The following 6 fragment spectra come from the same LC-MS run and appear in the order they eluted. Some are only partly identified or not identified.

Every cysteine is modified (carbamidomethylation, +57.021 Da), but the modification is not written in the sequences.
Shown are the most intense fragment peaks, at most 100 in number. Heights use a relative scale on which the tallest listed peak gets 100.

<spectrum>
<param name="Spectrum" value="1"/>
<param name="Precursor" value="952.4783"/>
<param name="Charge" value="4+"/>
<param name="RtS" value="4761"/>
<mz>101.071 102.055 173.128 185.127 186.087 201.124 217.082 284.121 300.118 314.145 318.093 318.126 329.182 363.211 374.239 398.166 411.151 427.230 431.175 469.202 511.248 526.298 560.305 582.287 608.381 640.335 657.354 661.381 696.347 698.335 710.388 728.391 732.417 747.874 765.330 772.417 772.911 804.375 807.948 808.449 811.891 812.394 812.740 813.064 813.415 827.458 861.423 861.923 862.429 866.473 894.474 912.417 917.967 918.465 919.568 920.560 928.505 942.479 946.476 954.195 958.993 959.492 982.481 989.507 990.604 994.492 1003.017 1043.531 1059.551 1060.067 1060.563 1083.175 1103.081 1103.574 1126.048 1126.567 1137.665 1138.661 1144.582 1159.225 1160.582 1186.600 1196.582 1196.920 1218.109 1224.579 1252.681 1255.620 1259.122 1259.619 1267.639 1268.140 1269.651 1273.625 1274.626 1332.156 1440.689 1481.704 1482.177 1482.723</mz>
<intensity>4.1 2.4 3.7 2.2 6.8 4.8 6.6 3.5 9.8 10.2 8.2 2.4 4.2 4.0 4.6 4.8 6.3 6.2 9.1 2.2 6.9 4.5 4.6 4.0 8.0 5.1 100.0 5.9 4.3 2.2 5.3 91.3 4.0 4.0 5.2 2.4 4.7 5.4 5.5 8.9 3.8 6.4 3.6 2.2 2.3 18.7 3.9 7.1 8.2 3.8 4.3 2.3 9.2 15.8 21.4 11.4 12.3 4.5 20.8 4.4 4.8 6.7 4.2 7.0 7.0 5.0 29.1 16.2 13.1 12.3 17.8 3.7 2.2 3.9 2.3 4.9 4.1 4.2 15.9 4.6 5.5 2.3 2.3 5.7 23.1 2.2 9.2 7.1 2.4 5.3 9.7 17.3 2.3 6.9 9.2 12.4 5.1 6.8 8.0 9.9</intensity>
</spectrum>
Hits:
1) GQQLVMM[+15.9949]PNKHNVEVLGILSDDVETDTVAPGENLK | 0.55
2) GQQLVM[+15.9949]MPNKHNVEVLGILSDDVETDTVAPGENLK | 0.40
Positional isomers that this scan does not fully resolve.
Taxon: Homo sapiens | Measured neutral mass: 3805.884 Da
Annotated peaks under the best match: 657.354: y6, 728.391: y7, 1003.017: b18^2, 1218.109: b22^2, 946.476: b17^2, 827.458: y8, 1268.140: b23^2 isotope, 1043.531: y10, 1144.582: y11, 918.465: b16^2 isotope, 1059.551: b19^2, 1332.156: b24^2, 928.505: y9, 314.145: b3, 300.118: int. TDT-H2O, 1267.639: b23^2, 917.967: b16^2, 1274.626: y12 isotope, 431.175: int. LSDD, 318.093: int. SDD, 862.429: b15^2 2nd isotope, 1255.620: y12-H2O, 861.923: b15^2 isotope, 1273.625: y12, 511.248: int. PGENL, 1481.704: b27-H2O^2, 186.087: b2, 217.082: int. TD, 812.394: b22^3, 427.230: b4, 1160.582: b21^2, 804.375: b7, 1259.619: b23-NH3^2 isotope, 710.388: y7-H2O, 640.335: y6-NH3, 1126.567: y11-H2O, 398.166: int. PGEN, 201.124: int. LS, 560.305: y5, 374.239: y3, 526.298: b5, 329.182: y6^2, 101.071: imm. Q, 1103.574: b20^2 isotope, 861.423: b15^2, 811.891: b14^2, 173.128: int. LS-CO, 284.121: int. PGE, 102.055: imm. E, 1259.122: b23-NH3^2, 318.126: int. TDT, 1103.081: b20^2

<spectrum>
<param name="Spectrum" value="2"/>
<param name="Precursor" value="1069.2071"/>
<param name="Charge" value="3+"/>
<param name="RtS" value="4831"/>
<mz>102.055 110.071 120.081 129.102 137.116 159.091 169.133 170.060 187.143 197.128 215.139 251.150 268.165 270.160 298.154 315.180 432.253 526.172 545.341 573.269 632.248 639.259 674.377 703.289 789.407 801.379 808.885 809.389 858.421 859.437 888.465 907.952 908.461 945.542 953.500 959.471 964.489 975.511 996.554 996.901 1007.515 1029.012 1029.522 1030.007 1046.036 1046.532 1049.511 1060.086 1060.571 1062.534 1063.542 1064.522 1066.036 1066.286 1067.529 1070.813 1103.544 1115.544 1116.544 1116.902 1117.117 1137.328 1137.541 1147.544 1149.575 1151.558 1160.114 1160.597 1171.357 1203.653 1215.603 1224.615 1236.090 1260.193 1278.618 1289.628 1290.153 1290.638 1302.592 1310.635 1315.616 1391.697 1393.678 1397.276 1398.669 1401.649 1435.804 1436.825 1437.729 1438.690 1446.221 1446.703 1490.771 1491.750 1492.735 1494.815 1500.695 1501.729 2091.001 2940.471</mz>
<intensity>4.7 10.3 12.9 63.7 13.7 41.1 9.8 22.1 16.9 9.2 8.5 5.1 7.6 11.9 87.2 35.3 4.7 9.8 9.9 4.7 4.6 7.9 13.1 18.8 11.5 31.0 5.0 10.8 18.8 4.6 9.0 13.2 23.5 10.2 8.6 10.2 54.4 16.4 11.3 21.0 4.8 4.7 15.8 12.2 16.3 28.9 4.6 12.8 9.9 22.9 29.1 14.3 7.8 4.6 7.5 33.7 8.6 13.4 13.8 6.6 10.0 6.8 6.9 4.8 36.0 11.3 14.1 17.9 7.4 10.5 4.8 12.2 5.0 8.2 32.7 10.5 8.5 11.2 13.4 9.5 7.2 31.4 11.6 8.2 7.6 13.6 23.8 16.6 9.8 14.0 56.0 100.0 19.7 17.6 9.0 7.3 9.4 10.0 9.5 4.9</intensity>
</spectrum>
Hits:
1) WKPSEMKLDPFQEVVLESSSVDELREK | 0.99
Mass error: -0.6 ppm | Intensity explained: 49% | Backbone bonds with an ion: 15 of 26 | Taxon: Homo sapiens | Measured neutral mass: 3204.599 Da
Annotated peaks: 298.154: b2-NH3, 129.102: y1-H2O, 1446.221: y25^2, 964.489: b16^2, 159.091: imm. W, 1149.575: y10, 315.180: b2, 1278.618: y11, 1391.697: y12, 1063.542: parent-NH3^3, 1046.532: y18^2 isotope, 908.461: b15^2 isotope, 1062.534: y9, 1490.771: y13, 858.421: b14^2, 975.511: y8, 1046.036: y18^2, 1116.544: b9 isotope, 1115.544: b9, 907.952: b15^2, 674.377: y5, 120.081: imm. F, 789.407: y6, 1151.558: y20-NH3^2, 1501.729: y26-NH3^2, 545.341: y4, 1437.729: y25-NH3^2, 888.465: y7, 1103.544: y19^2, 808.885: b13^2, 1215.603: y21-NH3^2, 573.269: int. PSEMK, 1029.012: b17^2, 432.253: y3, 102.055: imm. E

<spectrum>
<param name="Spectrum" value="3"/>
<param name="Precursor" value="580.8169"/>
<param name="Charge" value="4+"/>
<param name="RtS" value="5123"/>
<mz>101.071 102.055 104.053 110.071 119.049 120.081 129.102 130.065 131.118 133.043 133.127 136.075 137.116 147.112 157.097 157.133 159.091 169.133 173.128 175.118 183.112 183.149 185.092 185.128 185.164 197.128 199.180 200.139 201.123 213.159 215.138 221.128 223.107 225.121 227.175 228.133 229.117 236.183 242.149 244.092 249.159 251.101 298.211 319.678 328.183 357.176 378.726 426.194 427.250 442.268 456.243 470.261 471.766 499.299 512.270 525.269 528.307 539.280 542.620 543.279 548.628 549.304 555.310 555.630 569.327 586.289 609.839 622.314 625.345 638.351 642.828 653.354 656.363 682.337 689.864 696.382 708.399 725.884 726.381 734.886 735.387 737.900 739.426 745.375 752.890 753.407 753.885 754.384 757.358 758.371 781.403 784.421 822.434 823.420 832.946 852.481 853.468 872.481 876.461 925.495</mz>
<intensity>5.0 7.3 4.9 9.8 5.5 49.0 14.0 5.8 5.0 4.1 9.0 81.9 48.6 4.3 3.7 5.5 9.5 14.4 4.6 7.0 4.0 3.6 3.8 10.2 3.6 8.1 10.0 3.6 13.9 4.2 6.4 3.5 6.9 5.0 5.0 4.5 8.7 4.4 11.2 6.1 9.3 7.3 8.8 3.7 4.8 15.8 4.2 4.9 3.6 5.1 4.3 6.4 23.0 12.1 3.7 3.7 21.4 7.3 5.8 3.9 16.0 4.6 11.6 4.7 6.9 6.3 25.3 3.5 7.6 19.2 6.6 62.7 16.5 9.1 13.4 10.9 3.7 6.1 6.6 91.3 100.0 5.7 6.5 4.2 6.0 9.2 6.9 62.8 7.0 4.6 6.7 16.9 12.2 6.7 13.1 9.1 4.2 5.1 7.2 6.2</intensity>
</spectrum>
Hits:
1) LQDLVSPVYSYLWTRPAVGR | 0.99
Mass error: +0.4 ppm | Intensity explained: 58% | Backbone bonds with an ion: 14 of 19 | Taxon: Homo sapiens | Measured neutral mass: 2319.238 Da
Annotated peaks: 735.387: y12^2 isotope, 734.886: y12^2, 136.075: imm. Y, 653.354: y11^2, 609.839: y10^2, 471.766: y8^2, 528.307: y9^2, 638.351: b6-H2O, 784.421: y13^2, 656.363: b6, 357.176: b3, 169.133: int. PV-CO, 129.102: int. VG-CO, 201.123: int. DL-CO, 832.946: y14^2, 499.299: y5, 242.149: b2, 159.091: imm. W, 753.407: b7, 852.481: b8, 229.117: int. DL, 197.128: int. PV, 251.101: int. YS, 876.461: y15^2, 175.118: y1, 223.107: int. YS-CO, 569.327: b5, 726.381: y12-H2O^2 isotope, 470.261: b4, 925.495: y8-NH3, 244.092: int. QD, 725.884: y12-H2O^2, 101.071: imm. Q, 225.121: b2-NH3, 328.183: int. DLV, 555.630: y14^3, 228.133: int. AVG, 456.243: int. QDLV, 213.159: int. LV, 378.726: y7^2, 185.092: int. SP, 157.097: int. VG, 185.164: int. LV-CO

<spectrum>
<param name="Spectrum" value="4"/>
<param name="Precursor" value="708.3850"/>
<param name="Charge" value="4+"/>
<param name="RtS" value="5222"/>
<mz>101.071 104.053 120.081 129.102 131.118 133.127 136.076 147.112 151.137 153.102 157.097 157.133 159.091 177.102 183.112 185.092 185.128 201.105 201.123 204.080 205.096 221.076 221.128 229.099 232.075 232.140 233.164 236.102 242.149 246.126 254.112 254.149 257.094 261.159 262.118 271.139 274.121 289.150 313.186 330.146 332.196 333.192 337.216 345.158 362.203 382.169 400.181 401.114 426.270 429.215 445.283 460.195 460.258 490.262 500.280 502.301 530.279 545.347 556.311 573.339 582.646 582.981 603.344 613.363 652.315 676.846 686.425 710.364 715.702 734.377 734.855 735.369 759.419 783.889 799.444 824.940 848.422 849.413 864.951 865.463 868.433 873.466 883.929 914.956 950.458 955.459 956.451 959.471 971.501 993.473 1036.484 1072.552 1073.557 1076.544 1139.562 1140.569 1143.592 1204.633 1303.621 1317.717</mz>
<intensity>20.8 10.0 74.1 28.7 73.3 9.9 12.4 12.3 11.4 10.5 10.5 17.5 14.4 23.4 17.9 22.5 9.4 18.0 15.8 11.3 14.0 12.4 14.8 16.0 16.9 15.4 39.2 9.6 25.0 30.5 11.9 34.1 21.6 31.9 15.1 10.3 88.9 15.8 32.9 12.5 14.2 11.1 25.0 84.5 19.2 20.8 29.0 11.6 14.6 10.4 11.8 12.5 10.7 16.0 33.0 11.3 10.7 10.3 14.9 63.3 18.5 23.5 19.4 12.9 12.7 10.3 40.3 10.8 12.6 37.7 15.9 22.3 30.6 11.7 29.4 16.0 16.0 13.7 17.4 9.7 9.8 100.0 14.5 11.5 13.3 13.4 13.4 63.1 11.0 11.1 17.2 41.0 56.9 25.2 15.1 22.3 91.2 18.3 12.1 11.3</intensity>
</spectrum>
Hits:
1) FILQAIPSSQPMTVLKENVMLQSQK | 0.99
Mass error: -0.8 ppm | Intensity explained: 38% | Backbone bonds with an ion: 14 of 24 | Taxon: Homo sapiens | Measured neutral mass: 2829.511 Da
Annotated peaks: 873.466: y15^2, 345.158: int. NVM, 120.081: imm. F, 573.339: b5, 686.425: b6, 233.164: a2, 313.186: int. LQA, 261.159: b2, 759.419: y13^2, 400.181: int. PSSQ, 129.102: y1-H2O, 1076.544: y9, 582.981: y15^3 isotope, 101.071: imm. Q, 603.344: y5, 362.203: y3, 582.646: y15^3, 1204.633: y10, 864.951: y15-NH3^2, 824.940: y14^2, 490.262: y4, 556.311: b5-NH3, 426.270: int. ILQA, 715.702: y19^3, 330.146: int. PMT, 147.112: y1, 1317.717: y11, 502.301: b4, 429.215: int. PMTV, 545.347: a5, 104.053: imm. M

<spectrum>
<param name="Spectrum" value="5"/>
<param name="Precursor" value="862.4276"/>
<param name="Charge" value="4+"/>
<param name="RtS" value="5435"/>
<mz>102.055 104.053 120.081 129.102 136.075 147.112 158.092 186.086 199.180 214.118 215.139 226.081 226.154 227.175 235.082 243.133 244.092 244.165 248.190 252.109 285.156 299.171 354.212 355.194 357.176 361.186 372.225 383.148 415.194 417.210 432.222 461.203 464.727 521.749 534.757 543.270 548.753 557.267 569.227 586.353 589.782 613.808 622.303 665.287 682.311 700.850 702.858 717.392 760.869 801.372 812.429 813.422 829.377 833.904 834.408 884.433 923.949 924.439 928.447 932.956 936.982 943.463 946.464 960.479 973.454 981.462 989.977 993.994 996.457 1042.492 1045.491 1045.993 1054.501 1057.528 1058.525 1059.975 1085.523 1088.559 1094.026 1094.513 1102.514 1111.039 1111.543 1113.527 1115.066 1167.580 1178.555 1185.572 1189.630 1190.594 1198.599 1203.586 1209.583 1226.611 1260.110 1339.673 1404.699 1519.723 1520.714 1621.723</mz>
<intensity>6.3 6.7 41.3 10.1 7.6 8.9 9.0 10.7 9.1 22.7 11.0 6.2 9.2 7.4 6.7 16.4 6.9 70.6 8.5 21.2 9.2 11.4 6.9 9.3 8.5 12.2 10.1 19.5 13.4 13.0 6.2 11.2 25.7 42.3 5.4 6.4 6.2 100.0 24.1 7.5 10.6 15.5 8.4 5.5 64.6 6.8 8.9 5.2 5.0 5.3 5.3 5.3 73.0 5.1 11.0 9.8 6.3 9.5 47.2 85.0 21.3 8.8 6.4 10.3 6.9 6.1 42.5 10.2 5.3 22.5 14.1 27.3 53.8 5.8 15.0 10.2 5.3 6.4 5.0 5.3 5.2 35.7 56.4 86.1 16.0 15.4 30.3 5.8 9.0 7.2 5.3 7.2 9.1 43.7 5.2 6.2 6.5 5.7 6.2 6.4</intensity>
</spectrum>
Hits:
1) NHMWIFVNALIENPTFDSQTKENMTLQPK | 0.99
Mass error: +0.4 ppm | Intensity explained: 84% | Backbone bonds with an ion: 24 of 28 | Taxon: Homo sapiens | Measured neutral mass: 3445.681 Da
Annotated peaks: 557.267: b9^2, 1113.527: b9, 932.956: y16^2, 829.377: b6, 244.165: y2, 682.311: b5, 1111.543: y28^3, 1054.501: y18^2, 928.447: b7, 1226.611: b10, 989.977: y17^2, 521.749: b8^2, 120.081: imm. F, 1111.039: y19^2, 1045.993: y18-NH3^2, 464.727: b7^2, 569.227: b4, 214.118: int. VN, 1042.492: b8, 252.109: b2, 383.148: b3, 243.133: int. IE, 613.808: b10^2, 1167.580: y20^2, 1045.491: y18-H2O^2, 415.194: b6^2, 361.186: int. FVN, 299.171: int. NAL, 461.203: int. PTFD, 215.139: int. TL, 186.086: int. NA, 960.479: y8, 372.225: y3, 129.102: y1-H2O, 884.433: y15^2, 924.439: y16-NH3^2, 355.194: y3-NH3, 285.156: int. VNA, 226.154: y2-H2O, 1209.583: b10-NH3, 199.180: int. LI-CO, 1189.630: y10, 158.092: int. NA-CO, 147.112: y1, 702.858: y12^2, 943.463: y8-NH3, 357.176: int. IEN, 622.303: y16^3, 586.353: y5, 227.175: int. LI, 354.212: y3-H2O, 244.092: int. EN, 104.053: imm. M, 235.082: b2-NH3, 1404.699: y12, 923.949: y16-H2O^2, 102.055: imm. E, 226.081: int. EN-H2O, 432.222: int. FVNA, 1520.714: y13 isotope, 548.753: b9-NH3^2, 981.462: y17-NH3^2, 1519.723: y13, 665.287: b5-NH3, 813.422: y7-H2O, 717.392: y6, 1260.110: y22^2, 833.904: y14^2

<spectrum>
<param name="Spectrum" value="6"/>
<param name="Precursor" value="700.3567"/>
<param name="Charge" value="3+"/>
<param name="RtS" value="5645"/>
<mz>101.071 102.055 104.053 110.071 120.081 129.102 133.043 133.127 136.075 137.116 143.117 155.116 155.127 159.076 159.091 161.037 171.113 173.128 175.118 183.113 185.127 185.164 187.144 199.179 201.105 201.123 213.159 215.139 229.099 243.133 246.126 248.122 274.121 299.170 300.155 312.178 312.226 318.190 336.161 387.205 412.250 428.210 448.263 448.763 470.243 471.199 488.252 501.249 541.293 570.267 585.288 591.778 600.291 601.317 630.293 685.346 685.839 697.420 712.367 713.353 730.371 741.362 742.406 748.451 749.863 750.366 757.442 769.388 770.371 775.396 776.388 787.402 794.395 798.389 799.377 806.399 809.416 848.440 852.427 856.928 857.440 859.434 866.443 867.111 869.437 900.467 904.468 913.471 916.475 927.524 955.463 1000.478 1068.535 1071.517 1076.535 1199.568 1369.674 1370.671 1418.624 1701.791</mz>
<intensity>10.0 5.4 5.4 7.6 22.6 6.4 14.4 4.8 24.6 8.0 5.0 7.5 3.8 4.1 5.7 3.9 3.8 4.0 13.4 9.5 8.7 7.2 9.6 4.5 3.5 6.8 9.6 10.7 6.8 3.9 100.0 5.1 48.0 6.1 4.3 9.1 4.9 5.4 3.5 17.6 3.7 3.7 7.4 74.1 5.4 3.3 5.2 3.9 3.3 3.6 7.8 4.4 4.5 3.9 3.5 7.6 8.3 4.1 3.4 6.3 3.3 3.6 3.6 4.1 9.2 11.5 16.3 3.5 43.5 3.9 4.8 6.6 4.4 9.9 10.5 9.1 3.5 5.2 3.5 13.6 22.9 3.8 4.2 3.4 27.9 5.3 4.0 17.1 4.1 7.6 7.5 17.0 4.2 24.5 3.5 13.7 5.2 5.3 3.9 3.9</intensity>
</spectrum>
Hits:
1) CLLTLEGLQAMVGQCLHR | 0.99
Mass error: -0.1 ppm | Intensity explained: 55% | Backbone bonds with an ion: 15 of 17 | Taxon: Homo sapiens | Measured neutral mass: 2098.048 Da
Annotated peaks: 246.126: a2, 274.121: b2, 770.371: y6, 869.437: y7, 1071.517: y9, 387.205: b3, 913.471: y16^2, 1000.478: y8, 133.043: a1, 1199.568: y10, 856.928: y15^2, 175.118: y1, 750.366: y13^2 isotope, 215.139: int. LT, 101.071: imm. Q, 187.144: int. LT-CO, 749.863: y13^2, 806.399: y14^2, 312.178: y2, 585.288: y4, 685.346: y12^2, 110.071: imm. H, 787.402: b7, 713.353: y5, 299.170: int. GLQ, 470.243: b4-H2O, 104.053: imm. M, 102.055: imm. E, 1370.671: y12 isotope, 488.252: b4, 1369.674: y12, 143.117: int. GL-CO, 600.291: y10^2, 591.778: y10-NH3^2, 300.155: int. LEG, 904.468: y16-H2O^2, 243.133: int. LE, 171.113: int. GL, 428.210: int. EGLQ, 769.388: b7-H2O, 712.367: b6-H2O, 730.371: b6

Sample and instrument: Sampled organism(s): Homo sapiens. Conditions of this sample: extract: whole proteome; method: triplex SILAC (light/medium/heavy), basic reversed-phase fractionation, Q Exactive; silac mix: light lenalidomide 1 uM, medium lenalidomide 10 uM, heavy DMSO; fraction: 11. Protein cleavage by trypsin. How were the ions fragmented? By HCD.